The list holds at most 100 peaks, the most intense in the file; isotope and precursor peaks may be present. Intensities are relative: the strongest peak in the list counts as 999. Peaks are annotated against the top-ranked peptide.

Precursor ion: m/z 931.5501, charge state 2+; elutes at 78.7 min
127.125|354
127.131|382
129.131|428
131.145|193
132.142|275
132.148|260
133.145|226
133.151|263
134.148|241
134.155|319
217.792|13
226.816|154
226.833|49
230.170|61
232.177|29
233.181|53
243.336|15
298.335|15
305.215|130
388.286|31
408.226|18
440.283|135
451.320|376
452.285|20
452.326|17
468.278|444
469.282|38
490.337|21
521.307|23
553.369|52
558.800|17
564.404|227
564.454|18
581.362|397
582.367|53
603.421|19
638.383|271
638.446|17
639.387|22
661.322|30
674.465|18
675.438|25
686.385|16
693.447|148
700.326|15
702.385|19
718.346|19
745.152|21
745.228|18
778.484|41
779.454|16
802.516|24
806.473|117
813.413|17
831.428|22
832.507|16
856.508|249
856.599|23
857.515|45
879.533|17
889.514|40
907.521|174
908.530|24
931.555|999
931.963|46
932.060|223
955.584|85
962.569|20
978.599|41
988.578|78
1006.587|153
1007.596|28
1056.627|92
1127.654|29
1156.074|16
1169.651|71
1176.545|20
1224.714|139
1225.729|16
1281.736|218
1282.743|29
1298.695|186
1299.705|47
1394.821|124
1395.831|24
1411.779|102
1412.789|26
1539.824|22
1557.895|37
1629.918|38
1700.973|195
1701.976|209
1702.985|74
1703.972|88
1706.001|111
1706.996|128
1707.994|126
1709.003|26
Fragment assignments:
y1 451.320
y2 564.404
y3 693.447
y4 856.508
y5 955.584
y6 1056.627
y7 1127.654
y8 1224.714
y9 1281.736
y10 1394.821
b1 468.278
b2 581.362
b3 638.383
b5 806.473
b6 907.521
b7 1006.587
b8 1169.651
b9 1298.695
b10 1411.779
y3-H2O 675.438
b6-H2O 889.514
b7-H2O 988.578
a1 440.283
a2 553.369
a7 978.599
parent²⁺ 931.555
internal-PATVYE 661.322
cleaved tag 305.215
tag reporter 127.125
tag reporter 127.131
tag reporter 129.131
tag reporter 131.145
tag reporter 132.142
tag reporter 132.148
tag reporter 133.145
tag reporter 133.151
tag reporter 134.148
tag reporter 134.155
y1 isotope 452.326
b1 isotope 469.282
b2 isotope 582.367
b3 isotope 639.387
y4 isotope 857.515
b6 isotope 908.530
parent²⁺ isotope 932.060
b7 isotope 1007.596
y9 isotope 1282.743
b9 isotope 1299.705
y10 isotope 1395.831
b10 isotope 1412.789
Best hit: [TMTpro]-YLGPATVYEIK[TMTpro]
Reliability: 99%
Modified residues: a TMTpro tag on the N-terminus and a TMTpro tag on K11 | Elemental formula: C76[13C]14H142N14[15N]4O23 | Matched intensity: 81% | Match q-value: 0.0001 | Taxon: Bdellovibrio bacteriovorus | Stretches of unproven order: none

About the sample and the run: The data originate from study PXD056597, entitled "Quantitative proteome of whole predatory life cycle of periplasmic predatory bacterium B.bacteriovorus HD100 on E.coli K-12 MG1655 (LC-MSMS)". The biological source of the sample is Bdellovibrio bacteriovorus HD100. Recorded for this sample: strain: HD100 and K-12 MG1655; material: cell pellet; genotype: wild type; medium: Ca/HEPES buffer. Proteins were proteolysed with trypsin. Instrument | Orbitrap Fusion Lumos.